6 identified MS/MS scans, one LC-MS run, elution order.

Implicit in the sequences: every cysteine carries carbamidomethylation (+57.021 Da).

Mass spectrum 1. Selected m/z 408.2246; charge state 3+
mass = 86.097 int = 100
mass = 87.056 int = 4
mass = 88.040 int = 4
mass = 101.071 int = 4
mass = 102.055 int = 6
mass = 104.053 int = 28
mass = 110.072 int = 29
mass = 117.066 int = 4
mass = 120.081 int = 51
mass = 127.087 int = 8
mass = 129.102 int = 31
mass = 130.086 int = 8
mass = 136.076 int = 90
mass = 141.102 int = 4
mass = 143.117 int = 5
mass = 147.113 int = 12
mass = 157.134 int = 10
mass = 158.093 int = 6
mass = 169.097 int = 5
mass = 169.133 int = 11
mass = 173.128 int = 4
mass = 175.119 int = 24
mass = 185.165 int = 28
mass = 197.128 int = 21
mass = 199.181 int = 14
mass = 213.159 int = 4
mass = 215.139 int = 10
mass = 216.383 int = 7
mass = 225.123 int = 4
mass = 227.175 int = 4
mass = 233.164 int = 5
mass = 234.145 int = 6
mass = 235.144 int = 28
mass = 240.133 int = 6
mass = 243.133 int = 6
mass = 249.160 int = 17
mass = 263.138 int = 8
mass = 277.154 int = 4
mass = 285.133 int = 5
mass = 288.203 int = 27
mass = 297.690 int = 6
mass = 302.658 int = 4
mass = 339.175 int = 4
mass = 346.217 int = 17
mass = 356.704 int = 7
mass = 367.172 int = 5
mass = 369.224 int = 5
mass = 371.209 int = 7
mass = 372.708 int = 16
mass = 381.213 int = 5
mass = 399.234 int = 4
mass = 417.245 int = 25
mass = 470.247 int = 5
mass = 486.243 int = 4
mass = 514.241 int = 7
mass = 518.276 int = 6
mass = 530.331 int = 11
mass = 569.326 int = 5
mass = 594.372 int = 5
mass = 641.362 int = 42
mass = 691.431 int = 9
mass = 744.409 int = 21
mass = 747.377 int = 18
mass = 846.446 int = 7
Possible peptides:
  VYLVGTAHFSK via the M+1 peak, fairly confident, 90%
Peak identities: imm(L/I) (86.10) | imm(H) (110.07) | imm(F) (120.08) | y1-18 (129.10) | y1-17 (130.09) | imm(Y) (136.08) | y1 (147.11) | internal-LV-28 (185.17) | internal-LV (213.16) | y2 (234.15) | a2 (235.14) | internal-YL-28 (249.16) | b2 (263.14) | internal-YL (277.15) | internal-HF (285.13) | internal-GTAH (367.17) | y3 (381.21) | y4 (518.28) | y7 (747.38) | y8 (846.45)

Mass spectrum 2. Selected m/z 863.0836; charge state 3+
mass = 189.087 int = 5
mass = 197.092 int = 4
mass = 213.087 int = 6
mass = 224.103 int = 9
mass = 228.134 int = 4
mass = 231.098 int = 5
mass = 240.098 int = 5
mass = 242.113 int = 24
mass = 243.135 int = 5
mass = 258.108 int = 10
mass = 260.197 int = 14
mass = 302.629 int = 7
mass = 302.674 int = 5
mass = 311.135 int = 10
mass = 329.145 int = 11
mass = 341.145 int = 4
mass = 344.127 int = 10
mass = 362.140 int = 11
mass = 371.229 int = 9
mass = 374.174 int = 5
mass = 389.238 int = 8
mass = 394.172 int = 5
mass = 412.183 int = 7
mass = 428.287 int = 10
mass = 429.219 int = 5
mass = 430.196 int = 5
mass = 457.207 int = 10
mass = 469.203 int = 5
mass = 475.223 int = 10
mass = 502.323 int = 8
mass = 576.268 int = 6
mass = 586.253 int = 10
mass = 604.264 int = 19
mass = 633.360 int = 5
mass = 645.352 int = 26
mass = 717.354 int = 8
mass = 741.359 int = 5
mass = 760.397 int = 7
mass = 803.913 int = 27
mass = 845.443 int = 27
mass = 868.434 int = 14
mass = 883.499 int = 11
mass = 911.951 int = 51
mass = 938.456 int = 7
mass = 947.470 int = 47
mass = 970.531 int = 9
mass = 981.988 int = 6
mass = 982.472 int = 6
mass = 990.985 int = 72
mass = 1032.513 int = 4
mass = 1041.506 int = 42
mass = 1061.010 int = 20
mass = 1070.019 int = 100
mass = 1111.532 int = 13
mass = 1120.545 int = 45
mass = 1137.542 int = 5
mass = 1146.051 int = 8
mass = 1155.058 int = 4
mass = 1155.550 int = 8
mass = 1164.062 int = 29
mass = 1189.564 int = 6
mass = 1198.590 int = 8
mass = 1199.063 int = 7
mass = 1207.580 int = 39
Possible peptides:
  ATSSTGTSASESTEYRSPSPLNISR via the M+1 peak, confident, 99%
Peak identities: internal-TS (189.09) | internal-TE-18 (213.09) | internal-LN (228.13) | internal-TE (231.10) | b3-18 (242.11) | b4-18 (329.15) | b5-18 (430.20) | y11^2 (645.35) | y13^2 (760.40) | y14^2 (803.91) | y15^2 (868.43) | y8 (883.50) | y16^2 (911.95) | y17-18^2 (938.46) | y17^2 (947.47) | y9 (970.53) | y18-18^2 (981.99) | y18-17^2 (982.47) | y18^2 (990.99) | y19-18^2 (1032.51) | y19^2 (1041.51) | y20-18^2 (1061.01) | y20^2 (1070.02) | y21-18^2 (1111.53) | y21^2 (1120.55) | y22-18^2 (1155.06) | y22-17^2 (1155.55) | y22^2 (1164.06) | y23-17^2 (1199.06) | y23^2 (1207.58)

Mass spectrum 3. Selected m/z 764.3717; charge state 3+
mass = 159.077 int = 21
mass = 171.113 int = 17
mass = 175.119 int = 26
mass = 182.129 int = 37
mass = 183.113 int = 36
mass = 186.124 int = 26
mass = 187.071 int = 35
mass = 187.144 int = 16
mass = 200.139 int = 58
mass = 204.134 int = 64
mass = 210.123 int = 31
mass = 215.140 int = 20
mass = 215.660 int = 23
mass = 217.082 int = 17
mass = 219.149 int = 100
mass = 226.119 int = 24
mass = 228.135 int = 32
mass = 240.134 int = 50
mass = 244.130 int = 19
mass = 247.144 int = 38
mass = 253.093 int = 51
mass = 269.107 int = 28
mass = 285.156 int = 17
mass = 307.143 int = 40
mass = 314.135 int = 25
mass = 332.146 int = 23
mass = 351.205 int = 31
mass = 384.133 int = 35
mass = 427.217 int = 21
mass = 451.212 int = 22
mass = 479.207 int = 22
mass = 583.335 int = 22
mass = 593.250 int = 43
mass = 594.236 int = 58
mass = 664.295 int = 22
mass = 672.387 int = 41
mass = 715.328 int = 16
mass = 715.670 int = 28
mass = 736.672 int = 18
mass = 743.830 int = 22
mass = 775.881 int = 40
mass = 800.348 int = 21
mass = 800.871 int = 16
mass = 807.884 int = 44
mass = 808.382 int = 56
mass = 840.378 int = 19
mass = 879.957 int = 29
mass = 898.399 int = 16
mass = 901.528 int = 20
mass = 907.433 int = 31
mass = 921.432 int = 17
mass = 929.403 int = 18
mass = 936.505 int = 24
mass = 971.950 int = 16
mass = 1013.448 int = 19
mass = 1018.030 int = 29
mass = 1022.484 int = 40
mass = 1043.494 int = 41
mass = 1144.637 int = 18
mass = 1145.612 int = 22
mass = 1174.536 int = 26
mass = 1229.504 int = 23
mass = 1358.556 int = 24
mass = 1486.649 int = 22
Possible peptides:
  VFTETIIKESECDDKNSFK via the M+1 peak, fairly confident, 90%
Peak identities: a2 (219.15) | b2 (247.14) | y12^2 (743.83) | y15^2 (907.43) | y16^2 (971.95) | y8 (1013.45) | y17^2 (1022.48) | y10 (1229.50) | y11 (1358.56) | y12 (1486.65)

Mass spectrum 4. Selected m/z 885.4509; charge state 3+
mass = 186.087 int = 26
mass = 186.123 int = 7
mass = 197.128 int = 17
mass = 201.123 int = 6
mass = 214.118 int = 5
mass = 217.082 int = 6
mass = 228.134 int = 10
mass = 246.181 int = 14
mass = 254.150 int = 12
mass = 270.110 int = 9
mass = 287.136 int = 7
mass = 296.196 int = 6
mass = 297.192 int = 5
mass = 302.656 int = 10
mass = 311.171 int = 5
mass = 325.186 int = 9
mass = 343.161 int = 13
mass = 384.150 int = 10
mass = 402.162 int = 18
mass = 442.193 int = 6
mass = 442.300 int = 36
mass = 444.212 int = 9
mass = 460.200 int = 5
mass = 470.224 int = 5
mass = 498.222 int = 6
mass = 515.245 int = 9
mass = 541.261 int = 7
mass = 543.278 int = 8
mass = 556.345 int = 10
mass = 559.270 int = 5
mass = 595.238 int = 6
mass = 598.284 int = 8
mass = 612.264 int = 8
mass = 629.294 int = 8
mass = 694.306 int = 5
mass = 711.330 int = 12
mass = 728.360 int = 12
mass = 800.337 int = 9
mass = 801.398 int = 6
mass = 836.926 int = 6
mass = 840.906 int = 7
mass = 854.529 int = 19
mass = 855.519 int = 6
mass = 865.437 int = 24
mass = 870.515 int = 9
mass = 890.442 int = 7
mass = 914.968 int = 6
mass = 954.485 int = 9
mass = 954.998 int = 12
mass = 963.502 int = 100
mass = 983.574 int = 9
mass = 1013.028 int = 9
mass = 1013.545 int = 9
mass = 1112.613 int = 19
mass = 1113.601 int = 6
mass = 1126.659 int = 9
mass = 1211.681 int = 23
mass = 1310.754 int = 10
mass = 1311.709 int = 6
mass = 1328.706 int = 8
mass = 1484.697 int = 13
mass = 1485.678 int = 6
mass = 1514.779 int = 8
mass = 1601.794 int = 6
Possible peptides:
  NATDLNVPVGASGESDQKNSLNPVVK via the M+1 peak, confident, 99%
Peak identities: b2 (186.09) | internal-NV-28 (186.12) | internal-VP (197.13) | internal-SL (201.12) | internal-NV (214.12) | internal-TD (217.08) | internal-LN (228.13) | y2 (246.18) | internal-PVG (254.15) | b3-17 (270.11) | b3 (287.14) | internal-VPV (296.20) | internal-NVP (311.17) | internal-LNP (325.19) | internal-DLN (343.16) | b4-18 (384.15) | b4 (402.16) | y4 (442.30) | internal-TDLN (444.21) | b5-17 (498.22) | b5 (515.25) | y5 (556.35) | b6-17 (612.26) | b6 (629.29) | b7-17 (711.33) | b7 (728.36) | y15^2 (801.40) | y16^2 (836.93) | y17^2 (865.44) | y8 (870.52) | y18^2 (914.97) | y19-18^2 (954.49) | y19-17^2 (955.00) | y19^2 (963.50) | y20^2 (1013.03) | y10 (1126.66) | y12-17 (1311.71) | y12 (1328.71) | y14 (1514.78) | y15 (1601.79)

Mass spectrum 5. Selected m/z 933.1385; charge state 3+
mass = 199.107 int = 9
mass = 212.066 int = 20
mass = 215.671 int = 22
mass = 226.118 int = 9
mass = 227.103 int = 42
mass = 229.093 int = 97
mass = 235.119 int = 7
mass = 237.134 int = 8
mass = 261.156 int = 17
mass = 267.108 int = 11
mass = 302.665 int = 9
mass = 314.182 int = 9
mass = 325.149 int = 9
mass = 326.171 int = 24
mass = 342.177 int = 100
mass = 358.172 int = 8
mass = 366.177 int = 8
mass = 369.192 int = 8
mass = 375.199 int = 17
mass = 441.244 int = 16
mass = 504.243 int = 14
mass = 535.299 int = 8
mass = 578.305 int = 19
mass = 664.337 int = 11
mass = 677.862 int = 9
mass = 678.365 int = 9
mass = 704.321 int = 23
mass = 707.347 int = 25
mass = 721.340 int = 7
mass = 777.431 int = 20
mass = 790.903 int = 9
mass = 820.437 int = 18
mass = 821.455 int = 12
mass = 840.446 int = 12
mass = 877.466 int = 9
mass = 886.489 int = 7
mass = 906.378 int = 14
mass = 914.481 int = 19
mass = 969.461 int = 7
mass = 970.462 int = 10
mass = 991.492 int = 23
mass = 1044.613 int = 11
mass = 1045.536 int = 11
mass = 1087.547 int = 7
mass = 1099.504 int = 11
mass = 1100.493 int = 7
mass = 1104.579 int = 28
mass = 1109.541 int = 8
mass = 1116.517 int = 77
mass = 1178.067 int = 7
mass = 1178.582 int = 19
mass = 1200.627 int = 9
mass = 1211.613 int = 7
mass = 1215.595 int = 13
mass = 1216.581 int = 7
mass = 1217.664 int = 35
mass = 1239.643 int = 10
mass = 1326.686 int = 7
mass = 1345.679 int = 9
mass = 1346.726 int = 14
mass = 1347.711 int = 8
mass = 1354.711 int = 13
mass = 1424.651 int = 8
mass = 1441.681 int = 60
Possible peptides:
  NNLVHEIGNILHPEVPISDAEENNK via the M+2 peak, confident, 99%
Peak identities: internal-PE-28 (199.11) | b2-17 (212.07) | internal-PE (227.10) | b2 (229.09) | internal-HP (235.12) | internal-VH (237.13) | y2 (261.16) | internal-HE (267.11) | a3 (314.18) | b3-17 (325.15) | internal-PEV (326.17) | b3 (342.18) | y3-17 (358.17) | internal-VHE (366.18) | y3 (375.20) | b4 (441.24) | y4 (504.24) | b5 (578.31) | b12^2 (677.86) | b12^2+i (678.37) | y6 (704.32) | b6 (707.35) | y13^2 (721.34) | b14^2 (790.90) | b7 (820.44) | b15^2 (840.45) | y8 (906.38) | b9 (991.49) | b10-17 (1087.55) | y10-17 (1099.50) | b10 (1104.58) | y20^2 (1109.54) | y10 (1116.52) | y21^2 (1178.07) | b11-17 (1200.63) | y11 (1215.60) | b11 (1217.66) | b12 (1354.71) | y13-17 (1424.65) | y13 (1441.68)

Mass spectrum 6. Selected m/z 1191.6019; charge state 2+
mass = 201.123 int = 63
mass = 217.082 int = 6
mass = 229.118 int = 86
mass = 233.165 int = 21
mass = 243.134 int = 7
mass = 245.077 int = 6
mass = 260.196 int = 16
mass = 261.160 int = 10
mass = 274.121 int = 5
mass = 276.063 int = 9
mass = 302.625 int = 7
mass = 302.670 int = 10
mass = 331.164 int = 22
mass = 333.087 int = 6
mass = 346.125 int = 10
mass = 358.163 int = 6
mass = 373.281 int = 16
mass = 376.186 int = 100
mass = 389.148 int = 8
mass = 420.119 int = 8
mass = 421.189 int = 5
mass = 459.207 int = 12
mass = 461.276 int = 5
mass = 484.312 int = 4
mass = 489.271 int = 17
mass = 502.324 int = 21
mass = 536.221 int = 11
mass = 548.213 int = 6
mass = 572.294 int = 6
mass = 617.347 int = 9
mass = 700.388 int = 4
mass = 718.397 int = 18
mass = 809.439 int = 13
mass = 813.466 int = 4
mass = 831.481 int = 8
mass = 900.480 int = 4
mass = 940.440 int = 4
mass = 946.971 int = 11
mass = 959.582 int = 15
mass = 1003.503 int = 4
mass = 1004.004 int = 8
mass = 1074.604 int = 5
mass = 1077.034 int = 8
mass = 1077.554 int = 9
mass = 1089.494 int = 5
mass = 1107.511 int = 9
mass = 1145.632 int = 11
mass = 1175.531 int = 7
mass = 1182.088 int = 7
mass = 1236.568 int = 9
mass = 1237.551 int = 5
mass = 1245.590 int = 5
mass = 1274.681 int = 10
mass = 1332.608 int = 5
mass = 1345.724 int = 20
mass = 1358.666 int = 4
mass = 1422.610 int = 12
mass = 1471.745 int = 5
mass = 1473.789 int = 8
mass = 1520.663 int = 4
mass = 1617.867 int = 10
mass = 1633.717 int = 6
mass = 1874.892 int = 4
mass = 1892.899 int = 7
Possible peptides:
  DIFICDGSKAEADKITDELLK via the M+1 peak, confident, 99%
Peak identities: a2 (201.12) | internal-TD (217.08) | b2 (229.12) | internal-IF-28 (233.17) | internal-EL (243.13) | internal-DE (245.08) | y2 (260.20) | internal-IF (261.16) | internal-IC (274.12) | internal-CD (276.06) | internal-CDG (333.09) | internal-TDE (346.13) | internal-DEL (358.16) | y3 (373.28) | b3 (376.19) | internal-ICD (389.15) | internal-CDGS (420.12) | internal-FIC (421.19) | internal-ITDE (459.21) | a4 (461.28) | y4-18 (484.31) | b4 (489.27) | y4 (502.32) | internal-FICD (536.22) | y5 (617.35) | y6-18 (700.39) | y6 (718.40) | y15^2 (809.44) | y7-18 (813.47) | y7 (831.48) | b17^2 (940.44) | y17^2 (946.97) | y8 (959.58) | y18^2 (1003.50) | y18^2+i (1004.00) | y9 (1074.60) | y19^2 (1077.03) | b10-18 (1089.49) | b10 (1107.51) | y10 (1145.63) | p-18^2 (1182.09) | b11 (1236.57) | y11 (1274.68) | y12 (1345.72) | b13 (1422.61) | y15 (1617.87) | y17-18 (1874.89) | y17 (1892.90)

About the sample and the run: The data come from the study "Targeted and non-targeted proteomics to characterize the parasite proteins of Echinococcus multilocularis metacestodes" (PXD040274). The sample comes from Echinococcus multilocularis. Enzyme: trypsin. The experiment used HCD for fragmentation.